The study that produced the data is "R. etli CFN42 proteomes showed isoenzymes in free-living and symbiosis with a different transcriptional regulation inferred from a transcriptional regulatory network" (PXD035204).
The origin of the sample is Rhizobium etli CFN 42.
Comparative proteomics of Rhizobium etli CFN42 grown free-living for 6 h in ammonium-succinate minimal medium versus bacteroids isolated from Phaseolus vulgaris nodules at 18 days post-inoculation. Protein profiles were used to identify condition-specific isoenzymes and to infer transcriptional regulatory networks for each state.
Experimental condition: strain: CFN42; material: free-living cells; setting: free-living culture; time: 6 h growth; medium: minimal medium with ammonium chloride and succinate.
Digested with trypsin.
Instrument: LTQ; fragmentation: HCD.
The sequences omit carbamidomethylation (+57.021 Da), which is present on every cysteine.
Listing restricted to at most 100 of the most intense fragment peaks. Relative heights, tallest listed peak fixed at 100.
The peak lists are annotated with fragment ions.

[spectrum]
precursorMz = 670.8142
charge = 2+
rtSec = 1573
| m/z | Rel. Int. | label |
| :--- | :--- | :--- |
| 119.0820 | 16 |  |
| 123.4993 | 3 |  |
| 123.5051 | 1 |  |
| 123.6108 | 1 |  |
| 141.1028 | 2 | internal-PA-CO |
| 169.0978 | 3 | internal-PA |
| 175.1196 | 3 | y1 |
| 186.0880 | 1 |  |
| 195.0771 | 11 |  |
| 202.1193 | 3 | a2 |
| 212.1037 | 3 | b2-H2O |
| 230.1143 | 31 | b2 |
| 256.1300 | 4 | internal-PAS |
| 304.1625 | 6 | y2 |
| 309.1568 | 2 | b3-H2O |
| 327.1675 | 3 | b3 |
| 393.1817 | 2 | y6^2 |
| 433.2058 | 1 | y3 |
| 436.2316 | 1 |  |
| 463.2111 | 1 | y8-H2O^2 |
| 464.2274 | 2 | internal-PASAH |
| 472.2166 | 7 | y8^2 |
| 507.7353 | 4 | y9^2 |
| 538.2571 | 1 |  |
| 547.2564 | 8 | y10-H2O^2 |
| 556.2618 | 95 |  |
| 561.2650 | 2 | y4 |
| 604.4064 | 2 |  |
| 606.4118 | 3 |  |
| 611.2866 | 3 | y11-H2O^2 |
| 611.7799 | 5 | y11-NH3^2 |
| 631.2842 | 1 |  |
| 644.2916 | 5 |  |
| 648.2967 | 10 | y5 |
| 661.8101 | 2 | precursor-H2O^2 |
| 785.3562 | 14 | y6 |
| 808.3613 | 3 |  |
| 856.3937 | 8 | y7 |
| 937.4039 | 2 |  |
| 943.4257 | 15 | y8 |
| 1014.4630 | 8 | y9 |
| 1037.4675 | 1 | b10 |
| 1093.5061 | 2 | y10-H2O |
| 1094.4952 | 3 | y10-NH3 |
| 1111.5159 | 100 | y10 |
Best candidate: TQPASAHSQEER
Est. probability: 99%
Also possible: none found
Monoisotopic mass: 1339.6117 Da
Mass error: +1.6 ppm
Intensity explained: 64%
Taxon: Rhizobium etli
Order taken from the database: T1-Q2